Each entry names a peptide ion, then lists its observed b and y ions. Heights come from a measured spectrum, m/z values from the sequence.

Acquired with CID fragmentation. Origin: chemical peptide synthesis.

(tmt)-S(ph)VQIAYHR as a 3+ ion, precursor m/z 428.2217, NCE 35
(156.593, 2) [y(2)^2];
(175.119, 9) [y(1)];
(238.124, 6) [y(3)^2];
(273.643, 32) [y(4)^2];
(312.178, 44) [y(2)];
(330.185, 36) [y(5)^2];
(394.214, 2) [y(6)^2];
(397.169, 6) [b(1)];
(443.748, 4) [y(7)^2];
(475.241, 84) [y(3)];
(496.237, 4) [b(2)];
(546.278, 93) [y(4)];
(554.773, 13) [b(7)^2];
(624.296, 100) [b(3)];
(659.362, 35) [y(5)];
(737.380, 23) [b(4)];
(808.417, 8) [b(5)]

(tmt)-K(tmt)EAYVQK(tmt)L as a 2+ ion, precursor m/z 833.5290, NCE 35
(475.789, 4) [b(4)^2];
(489.360, 28) [y(2)];
(525.323, 3) [b(5)^2];
(587.428, 44) [b(1)];
(589.353, 7) [b(6)^2];
(617.418, 33) [y(3)];
(716.471, 73) [b(2)];
(767.982, 100) [b(7)^2];
(787.508, 25) [b(3)];
(879.550, 24) [y(5)];
(950.571, 90) [b(4)];
(1049.640, 40) [b(5)];
(1079.630, 46) [y(7)];
(1177.698, 34) [b(6)]

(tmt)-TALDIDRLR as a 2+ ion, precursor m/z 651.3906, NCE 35
(288.203, 11) [y(2)];
(331.218, 4) [b(1)];
(402.255, 7) [b(2)];
(444.304, 35) [y(3)];
(486.285, 1) [y(8)^2];
(507.793, 3) [b(7)^2];
(515.339, 8) [b(3)];
(559.331, 1) [y(4)];
(564.335, 27) [b(8)^2];
(630.366, 100) [b(4)];
(672.415, 19) [y(5)];
(743.450, 3) [b(5)];
(787.442, 3) [y(6)];
(858.477, 55) [b(6)];
(900.526, 2) [y(7)];
(971.563, 3) [y(8)];
(1014.578, 2) [b(7)];
(1127.662, 8) [b(8)]

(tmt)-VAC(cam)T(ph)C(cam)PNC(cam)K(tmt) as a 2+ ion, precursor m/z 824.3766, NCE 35
(329.239, 13) [b(1)];
(374.205, 2) [y(4)^2];
(376.276, 18) [y(1)];
(400.276, 12) [b(2)];
(536.306, 10) [y(2)];
(544.727, 2) [y(6)^2];
(560.306, 8) [b(3)];
(650.349, 7) [y(3)];
(660.261, 3) [y(8)^2];
(741.320, 4) [b(4)];
(747.402, 57) [y(4)];
(901.351, 4) [b(5)];
(907.433, 100) [y(5)];
(1088.447, 3) [y(6)];
(1112.447, 4) [b(7)];
(1248.477, 4) [y(7)];
(1272.477, 3) [b(8)];
(1319.515, 7) [y(8)]

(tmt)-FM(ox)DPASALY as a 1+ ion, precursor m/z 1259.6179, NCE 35
(377.239, 3) [b(1)];
(524.271, 4) [y(5)];
(621.324, 6) [y(6)];
(639.301, 93) [b(3)];
(736.354, 3) [b(4)];
(807.391, 10) [b(5)];
(883.387, 7) [y(8)];
(894.423, 14) [b(6)];
(965.460, 44) [b(7)];
(1078.544, 100) [b(8)]

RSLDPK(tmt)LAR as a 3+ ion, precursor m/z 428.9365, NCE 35
(175.119, 35) [y(1)];
(246.156, 6) [y(2)];
(285.156, 2) [b(5)^2];
(357.224, 14) [b(3)];
(358.753, 8) [y(4)^2];
(359.240, 17) [y(3)];
(407.279, 24) [y(5)^2];
(463.785, 47) [b(6)^2];
(464.793, 7) [y(6)^2];
(472.251, 19) [b(4)];
(520.327, 84) [b(7)^2];
(555.845, 100) [b(8)^2];
(564.851, 81) [y(8)^2];
(569.304, 2) [b(5)];
(926.562, 1) [b(6)]

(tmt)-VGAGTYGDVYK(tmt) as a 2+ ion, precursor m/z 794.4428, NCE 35
(329.239, 16) [b(1)];
(376.276, 20) [y(1)];
(386.260, 12) [b(2)];
(457.297, 17) [b(3)];
(514.319, 8) [b(4)];
(539.339, 26) [y(2)];
(615.366, 14) [b(5)];
(638.407, 100) [y(3)];
(753.434, 6) [y(4)];
(778.430, 14) [b(6)];
(810.456, 17) [y(5)];
(835.451, 6) [b(7)];
(950.478, 89) [b(8)];
(973.519, 14) [y(6)];
(1049.547, 14) [b(9)];
(1074.567, 6) [y(7)];
(1131.588, 21) [y(8)];
(1202.625, 5) [y(9)];
(1212.610, 12) [b(10)];
(1259.647, 38) [y(10)]

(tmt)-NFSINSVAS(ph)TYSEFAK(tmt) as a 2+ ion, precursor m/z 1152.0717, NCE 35
(344.213, 6) [b(1)];
(376.276, 47) [y(1)];
(447.313, 18) [y(2)];
(491.282, 18) [b(2)];
(578.314, 29) [b(3)];
(594.381, 35) [y(3)];
(691.398, 35) [b(4)];
(706.339, 6) [y(10)^2];
(723.424, 18) [y(4)];
(749.855, 12) [y(11)^2];
(805.441, 41) [b(5)];
(806.877, 24) [y(12)^2];
(810.456, 24) [y(5)];
(863.419, 18) [y(13)^2];
(892.473, 65) [b(6)];
(906.935, 12) [y(14)^2];
(973.519, 76) [y(6)];
(980.469, 29) [y(15)^2];
(991.541, 76) [b(7)];
(1062.578, 76) [b(8)];
(1074.567, 100) [y(7)];
(1229.577, 6) [b(9)];
(1241.565, 24) [y(8)];
(1312.602, 18) [y(9)];
(1411.671, 6) [y(10)];
(1498.703, 18) [y(11)];
(1612.746, 18) [y(12)];
(1709.762, 6) [b(13)];
(1812.862, 12) [y(14)];
(1927.868, 18) [b(15)]